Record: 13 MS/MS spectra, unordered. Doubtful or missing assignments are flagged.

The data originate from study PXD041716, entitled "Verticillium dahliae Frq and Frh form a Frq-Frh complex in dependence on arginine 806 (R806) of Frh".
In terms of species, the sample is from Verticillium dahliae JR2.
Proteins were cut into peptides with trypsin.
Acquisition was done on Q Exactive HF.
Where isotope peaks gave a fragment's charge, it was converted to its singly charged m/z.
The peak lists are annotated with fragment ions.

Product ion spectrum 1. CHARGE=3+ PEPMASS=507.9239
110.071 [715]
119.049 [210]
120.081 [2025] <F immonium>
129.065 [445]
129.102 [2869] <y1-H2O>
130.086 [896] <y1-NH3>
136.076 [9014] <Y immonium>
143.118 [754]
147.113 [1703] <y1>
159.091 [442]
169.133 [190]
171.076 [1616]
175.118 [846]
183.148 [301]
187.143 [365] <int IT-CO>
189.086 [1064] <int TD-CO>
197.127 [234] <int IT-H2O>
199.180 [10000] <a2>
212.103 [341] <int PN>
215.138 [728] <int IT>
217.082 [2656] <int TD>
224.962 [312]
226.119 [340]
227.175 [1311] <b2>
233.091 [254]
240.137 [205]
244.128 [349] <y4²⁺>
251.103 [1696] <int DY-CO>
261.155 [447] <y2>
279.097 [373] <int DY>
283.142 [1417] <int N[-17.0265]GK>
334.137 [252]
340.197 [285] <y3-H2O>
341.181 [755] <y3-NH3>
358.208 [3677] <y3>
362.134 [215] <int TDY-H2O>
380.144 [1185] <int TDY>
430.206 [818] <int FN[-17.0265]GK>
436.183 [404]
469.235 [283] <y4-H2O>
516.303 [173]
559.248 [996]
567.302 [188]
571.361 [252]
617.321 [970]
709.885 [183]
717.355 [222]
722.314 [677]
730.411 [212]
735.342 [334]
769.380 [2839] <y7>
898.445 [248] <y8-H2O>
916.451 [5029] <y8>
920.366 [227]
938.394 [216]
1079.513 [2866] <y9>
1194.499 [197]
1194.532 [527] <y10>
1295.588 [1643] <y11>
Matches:
* LITDYFN[-17.0265]GKEPNK: 70%

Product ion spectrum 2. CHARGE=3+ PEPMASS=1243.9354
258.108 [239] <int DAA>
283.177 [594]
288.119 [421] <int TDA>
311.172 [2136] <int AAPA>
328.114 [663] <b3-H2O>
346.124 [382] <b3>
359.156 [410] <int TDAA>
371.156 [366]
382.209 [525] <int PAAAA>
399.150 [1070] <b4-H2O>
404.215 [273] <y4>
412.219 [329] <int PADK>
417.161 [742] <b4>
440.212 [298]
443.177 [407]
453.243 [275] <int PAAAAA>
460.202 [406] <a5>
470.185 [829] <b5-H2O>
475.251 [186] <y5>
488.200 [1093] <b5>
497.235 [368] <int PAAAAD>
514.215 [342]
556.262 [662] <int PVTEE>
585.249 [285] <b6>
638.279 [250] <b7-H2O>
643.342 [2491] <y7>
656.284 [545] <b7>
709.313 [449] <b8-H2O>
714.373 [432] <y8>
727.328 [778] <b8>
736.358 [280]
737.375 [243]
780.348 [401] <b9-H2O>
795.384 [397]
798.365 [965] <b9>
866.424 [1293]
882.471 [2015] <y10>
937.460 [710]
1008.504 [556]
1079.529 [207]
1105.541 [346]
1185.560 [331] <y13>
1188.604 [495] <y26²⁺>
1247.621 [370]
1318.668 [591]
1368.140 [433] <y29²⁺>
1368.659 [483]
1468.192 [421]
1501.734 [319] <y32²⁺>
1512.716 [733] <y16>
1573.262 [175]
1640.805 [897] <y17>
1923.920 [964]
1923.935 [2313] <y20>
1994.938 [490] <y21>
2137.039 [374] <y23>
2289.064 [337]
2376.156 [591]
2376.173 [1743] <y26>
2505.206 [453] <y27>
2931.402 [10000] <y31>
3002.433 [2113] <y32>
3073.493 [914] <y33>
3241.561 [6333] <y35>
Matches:
* ETDAAPAAAPVTEEPAAAAAPADKPTESSEPAAPAAAADK via the M+1 peak: 99%

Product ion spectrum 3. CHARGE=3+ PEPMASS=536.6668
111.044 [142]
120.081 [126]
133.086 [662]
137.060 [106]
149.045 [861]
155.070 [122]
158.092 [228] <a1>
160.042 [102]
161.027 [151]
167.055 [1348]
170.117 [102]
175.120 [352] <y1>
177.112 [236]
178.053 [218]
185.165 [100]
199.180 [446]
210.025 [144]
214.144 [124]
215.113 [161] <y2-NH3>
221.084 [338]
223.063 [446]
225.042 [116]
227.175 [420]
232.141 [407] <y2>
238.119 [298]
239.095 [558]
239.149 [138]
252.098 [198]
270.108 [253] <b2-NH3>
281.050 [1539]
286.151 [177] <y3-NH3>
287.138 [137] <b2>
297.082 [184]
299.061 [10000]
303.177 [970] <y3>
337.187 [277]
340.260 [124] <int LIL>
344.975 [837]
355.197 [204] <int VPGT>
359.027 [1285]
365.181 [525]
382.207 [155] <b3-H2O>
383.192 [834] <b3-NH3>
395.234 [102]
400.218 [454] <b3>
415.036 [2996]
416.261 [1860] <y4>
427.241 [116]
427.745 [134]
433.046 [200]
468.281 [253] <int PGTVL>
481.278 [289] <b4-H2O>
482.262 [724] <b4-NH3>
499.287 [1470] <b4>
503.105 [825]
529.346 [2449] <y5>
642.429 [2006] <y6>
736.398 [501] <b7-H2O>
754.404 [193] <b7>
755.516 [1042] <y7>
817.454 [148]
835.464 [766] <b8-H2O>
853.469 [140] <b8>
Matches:
* [+57.0215]-QTLVPGTVLILLAGR: 70%

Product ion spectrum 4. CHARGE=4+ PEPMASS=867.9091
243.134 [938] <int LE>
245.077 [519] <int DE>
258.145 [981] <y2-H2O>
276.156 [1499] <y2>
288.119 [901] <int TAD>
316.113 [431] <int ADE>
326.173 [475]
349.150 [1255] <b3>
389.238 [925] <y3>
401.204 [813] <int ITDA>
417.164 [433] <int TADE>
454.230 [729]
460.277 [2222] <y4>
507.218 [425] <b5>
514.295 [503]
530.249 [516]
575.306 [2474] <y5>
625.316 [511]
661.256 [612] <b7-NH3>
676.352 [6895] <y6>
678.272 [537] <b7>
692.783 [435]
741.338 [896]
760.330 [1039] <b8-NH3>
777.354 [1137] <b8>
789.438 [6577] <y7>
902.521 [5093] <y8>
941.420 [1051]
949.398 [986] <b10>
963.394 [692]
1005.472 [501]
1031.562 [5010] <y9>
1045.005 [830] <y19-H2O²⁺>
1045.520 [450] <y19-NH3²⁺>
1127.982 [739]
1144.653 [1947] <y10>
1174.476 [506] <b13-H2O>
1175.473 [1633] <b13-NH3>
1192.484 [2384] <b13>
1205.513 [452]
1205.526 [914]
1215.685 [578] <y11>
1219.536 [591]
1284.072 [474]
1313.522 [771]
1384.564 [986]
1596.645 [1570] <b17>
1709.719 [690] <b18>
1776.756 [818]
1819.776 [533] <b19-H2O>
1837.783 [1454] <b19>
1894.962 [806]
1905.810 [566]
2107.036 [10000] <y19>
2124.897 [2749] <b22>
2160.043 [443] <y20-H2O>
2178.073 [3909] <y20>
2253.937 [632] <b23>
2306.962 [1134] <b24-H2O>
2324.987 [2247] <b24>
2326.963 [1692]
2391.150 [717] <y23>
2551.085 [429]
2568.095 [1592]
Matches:
* YGQSAGNVGDEGGVAPDIQTADEALELITDAIEK + a sodium ion in place of a proton (+21.982 Da) (site open): 90%

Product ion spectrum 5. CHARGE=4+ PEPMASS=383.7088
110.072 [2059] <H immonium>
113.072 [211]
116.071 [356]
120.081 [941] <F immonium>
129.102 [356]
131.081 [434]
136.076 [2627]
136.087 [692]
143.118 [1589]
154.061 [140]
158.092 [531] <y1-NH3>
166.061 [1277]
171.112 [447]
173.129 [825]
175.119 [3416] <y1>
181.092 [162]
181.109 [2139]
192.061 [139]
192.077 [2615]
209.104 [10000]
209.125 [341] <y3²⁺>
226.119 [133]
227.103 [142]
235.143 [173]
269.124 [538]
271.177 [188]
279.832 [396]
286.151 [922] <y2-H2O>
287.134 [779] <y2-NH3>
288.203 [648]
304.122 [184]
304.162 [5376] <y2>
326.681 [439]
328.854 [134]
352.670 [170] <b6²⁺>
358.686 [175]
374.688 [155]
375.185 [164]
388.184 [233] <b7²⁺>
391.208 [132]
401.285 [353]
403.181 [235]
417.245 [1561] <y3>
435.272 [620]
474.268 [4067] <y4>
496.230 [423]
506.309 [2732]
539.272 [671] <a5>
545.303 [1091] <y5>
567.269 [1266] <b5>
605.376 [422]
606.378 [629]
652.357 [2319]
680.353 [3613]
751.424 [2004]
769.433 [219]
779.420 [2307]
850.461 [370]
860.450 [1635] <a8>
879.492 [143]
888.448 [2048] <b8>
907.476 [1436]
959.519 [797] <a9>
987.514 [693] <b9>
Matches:
* [+57.0215]-AHPFGHALVAGIER: 40%
* AHPFGH[+57.0215]ALVAGIER: 25%

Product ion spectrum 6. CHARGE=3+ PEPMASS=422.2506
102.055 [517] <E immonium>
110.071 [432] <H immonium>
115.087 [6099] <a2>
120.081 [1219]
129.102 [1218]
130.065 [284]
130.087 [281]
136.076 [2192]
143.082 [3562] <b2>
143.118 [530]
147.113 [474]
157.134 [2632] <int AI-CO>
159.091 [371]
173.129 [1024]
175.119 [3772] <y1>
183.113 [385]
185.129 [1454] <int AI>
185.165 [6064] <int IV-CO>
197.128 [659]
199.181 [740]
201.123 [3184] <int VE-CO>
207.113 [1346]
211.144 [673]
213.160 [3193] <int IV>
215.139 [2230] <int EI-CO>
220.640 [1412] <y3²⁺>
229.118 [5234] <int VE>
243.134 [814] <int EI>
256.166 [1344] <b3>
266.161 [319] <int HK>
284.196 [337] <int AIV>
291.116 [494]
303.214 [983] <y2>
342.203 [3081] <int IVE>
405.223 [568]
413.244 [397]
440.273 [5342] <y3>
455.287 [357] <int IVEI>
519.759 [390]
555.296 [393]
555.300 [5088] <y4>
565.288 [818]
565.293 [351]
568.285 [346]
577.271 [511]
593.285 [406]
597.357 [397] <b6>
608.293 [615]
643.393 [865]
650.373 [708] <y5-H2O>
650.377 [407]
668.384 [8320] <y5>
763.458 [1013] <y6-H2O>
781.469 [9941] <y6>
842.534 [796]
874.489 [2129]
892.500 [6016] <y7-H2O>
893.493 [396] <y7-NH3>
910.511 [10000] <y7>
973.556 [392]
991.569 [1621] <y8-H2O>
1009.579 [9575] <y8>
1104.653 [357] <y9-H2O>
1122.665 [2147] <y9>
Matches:
* AAIVEIIDHKR: 99%

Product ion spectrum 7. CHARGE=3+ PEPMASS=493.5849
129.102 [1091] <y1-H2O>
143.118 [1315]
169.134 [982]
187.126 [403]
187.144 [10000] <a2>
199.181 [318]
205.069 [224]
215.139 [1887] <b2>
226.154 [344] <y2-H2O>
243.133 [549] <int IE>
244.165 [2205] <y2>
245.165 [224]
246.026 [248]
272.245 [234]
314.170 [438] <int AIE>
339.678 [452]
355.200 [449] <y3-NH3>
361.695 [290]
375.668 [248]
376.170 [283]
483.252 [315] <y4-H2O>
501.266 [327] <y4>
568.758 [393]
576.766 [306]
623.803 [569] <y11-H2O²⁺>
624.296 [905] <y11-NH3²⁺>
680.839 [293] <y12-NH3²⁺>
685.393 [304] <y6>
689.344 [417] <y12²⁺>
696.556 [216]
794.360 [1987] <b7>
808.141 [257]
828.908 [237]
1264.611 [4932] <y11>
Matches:
* TLLEAIDAIEQPK + a calcium ion in place of two protons (+37.947 Da) (site open): 40%

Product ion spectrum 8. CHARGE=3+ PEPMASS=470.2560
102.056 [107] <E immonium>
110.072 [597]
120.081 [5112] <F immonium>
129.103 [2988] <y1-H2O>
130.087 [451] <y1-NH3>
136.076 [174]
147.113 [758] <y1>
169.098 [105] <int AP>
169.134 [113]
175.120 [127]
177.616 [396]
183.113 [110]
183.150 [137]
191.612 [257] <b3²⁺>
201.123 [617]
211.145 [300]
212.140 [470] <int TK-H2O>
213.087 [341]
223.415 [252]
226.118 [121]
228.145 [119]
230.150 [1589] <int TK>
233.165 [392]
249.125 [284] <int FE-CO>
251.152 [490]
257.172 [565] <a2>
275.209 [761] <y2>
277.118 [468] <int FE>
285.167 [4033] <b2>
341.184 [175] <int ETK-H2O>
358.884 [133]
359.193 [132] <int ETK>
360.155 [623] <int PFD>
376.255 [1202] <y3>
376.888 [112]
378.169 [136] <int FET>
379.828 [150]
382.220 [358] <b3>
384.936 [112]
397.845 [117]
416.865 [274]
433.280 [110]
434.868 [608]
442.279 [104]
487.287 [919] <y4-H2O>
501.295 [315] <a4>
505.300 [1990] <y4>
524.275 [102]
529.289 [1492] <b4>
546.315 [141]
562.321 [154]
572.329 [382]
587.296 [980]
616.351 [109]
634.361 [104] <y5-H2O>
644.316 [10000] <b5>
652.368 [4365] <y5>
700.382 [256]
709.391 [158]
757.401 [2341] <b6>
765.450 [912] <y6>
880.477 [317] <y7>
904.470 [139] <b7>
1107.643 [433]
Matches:
* [+57.0215]-RAPFDLFETKK: 70%

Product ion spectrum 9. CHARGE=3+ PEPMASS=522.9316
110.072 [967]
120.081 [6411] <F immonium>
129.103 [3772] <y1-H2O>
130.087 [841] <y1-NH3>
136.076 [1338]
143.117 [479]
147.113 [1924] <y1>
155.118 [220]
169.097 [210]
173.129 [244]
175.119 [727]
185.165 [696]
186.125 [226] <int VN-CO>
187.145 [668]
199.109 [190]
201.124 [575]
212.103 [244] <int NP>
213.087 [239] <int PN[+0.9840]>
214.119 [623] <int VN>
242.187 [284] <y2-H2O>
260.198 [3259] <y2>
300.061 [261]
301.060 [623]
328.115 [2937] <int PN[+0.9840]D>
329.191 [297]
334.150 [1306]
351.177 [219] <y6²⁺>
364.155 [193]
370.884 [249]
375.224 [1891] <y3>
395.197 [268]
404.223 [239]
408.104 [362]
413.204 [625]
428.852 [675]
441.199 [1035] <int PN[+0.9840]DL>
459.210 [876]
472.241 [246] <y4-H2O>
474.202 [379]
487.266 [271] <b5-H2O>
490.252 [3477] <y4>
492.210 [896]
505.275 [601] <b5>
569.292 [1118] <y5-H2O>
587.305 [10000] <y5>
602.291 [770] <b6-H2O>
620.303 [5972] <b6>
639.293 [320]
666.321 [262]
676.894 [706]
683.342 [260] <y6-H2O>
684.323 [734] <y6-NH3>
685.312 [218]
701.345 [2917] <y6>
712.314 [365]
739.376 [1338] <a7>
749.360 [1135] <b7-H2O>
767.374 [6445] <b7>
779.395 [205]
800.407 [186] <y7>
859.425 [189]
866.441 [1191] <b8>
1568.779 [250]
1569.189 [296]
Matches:
* KFGATDFVNPN[+0.9840]DLK: 99%

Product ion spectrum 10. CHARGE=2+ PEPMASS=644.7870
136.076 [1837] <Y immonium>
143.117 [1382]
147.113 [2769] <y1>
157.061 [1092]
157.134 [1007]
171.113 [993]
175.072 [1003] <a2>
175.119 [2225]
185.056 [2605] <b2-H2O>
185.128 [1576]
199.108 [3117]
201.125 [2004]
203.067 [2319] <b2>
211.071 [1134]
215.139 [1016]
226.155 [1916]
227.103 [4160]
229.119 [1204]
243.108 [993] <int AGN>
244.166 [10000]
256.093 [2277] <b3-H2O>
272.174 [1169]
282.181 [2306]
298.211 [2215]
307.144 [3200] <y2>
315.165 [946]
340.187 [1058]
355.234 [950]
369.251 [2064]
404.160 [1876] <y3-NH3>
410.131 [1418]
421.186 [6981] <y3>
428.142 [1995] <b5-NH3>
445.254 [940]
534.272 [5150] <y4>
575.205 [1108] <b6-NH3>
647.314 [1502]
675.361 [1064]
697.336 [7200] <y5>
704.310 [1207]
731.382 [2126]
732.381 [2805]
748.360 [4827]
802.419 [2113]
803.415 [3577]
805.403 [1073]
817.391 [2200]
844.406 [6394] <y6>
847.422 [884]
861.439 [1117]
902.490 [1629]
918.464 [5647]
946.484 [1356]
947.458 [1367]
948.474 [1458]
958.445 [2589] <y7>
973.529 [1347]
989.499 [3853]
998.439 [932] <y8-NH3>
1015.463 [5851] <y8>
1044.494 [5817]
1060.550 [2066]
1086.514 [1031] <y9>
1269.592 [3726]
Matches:
* N[+0.9840]SAGNFYINC[+57.0215]K: 98%

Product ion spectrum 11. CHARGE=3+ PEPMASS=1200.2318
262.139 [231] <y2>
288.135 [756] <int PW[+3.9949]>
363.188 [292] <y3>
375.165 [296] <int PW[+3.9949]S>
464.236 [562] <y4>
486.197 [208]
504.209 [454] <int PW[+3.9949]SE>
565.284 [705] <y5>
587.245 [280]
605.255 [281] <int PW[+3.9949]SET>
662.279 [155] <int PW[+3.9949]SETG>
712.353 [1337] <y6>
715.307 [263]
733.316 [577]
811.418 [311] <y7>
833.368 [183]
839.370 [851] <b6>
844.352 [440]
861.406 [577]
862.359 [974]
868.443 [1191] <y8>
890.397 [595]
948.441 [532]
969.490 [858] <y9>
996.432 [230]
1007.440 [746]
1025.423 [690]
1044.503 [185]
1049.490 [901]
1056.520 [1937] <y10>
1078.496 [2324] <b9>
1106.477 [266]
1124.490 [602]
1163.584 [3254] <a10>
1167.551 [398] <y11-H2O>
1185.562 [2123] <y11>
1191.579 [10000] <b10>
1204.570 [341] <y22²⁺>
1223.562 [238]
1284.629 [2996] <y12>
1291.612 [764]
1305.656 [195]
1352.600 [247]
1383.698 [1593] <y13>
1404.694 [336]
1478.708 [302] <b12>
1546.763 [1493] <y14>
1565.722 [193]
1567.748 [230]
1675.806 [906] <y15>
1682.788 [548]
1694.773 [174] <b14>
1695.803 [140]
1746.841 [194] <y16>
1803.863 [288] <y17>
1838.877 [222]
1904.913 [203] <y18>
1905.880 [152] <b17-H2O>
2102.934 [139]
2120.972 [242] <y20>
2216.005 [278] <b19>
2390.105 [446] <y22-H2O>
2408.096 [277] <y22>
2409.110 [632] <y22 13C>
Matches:
* FYQERDPAAIPW[+3.9949]SETGAEYVVESTGVFTTTDK: 90%

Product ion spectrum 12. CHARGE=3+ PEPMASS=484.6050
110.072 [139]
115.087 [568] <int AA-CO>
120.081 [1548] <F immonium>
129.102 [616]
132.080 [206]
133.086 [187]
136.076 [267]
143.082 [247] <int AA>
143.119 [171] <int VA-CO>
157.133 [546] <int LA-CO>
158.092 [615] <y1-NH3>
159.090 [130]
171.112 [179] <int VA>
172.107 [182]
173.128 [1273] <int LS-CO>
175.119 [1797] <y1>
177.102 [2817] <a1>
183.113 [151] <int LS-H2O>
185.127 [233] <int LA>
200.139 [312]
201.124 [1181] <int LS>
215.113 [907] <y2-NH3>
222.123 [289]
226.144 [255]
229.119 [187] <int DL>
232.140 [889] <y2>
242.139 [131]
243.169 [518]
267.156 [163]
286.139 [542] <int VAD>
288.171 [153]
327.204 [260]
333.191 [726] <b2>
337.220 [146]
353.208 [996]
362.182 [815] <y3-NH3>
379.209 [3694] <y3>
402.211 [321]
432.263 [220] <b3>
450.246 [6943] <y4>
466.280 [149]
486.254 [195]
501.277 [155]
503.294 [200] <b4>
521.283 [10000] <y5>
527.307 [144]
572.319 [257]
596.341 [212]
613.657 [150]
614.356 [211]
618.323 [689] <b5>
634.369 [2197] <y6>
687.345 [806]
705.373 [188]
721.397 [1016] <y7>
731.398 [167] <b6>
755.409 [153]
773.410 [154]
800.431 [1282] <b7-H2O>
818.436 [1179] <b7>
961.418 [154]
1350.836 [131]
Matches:
* [+57.0215]-FKVADLSLAAFGR: 60%
* FK[+57.0215]VADLSLAAFGR: 10%

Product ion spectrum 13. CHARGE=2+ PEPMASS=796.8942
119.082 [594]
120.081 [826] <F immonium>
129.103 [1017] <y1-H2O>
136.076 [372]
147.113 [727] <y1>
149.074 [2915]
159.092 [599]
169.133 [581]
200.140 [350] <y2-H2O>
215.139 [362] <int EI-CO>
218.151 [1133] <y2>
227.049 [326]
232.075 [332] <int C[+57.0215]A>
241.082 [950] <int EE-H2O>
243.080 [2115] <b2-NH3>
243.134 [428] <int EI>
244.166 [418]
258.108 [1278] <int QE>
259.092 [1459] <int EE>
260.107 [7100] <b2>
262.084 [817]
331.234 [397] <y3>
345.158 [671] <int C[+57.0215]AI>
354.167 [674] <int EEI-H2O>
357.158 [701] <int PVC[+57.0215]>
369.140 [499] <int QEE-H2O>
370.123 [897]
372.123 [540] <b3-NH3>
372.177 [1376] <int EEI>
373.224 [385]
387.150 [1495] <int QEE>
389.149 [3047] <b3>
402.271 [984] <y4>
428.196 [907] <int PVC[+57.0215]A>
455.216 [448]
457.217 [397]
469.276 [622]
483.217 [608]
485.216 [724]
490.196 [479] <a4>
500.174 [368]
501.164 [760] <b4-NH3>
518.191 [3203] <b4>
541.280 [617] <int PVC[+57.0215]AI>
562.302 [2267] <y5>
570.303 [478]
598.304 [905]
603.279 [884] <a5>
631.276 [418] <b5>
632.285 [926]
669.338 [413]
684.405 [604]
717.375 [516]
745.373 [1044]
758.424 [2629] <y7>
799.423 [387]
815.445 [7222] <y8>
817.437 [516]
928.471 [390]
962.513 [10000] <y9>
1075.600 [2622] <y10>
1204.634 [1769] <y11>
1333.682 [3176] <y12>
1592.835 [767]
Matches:
* MQEEIFGPVC[+57.0215]AIAK: 99%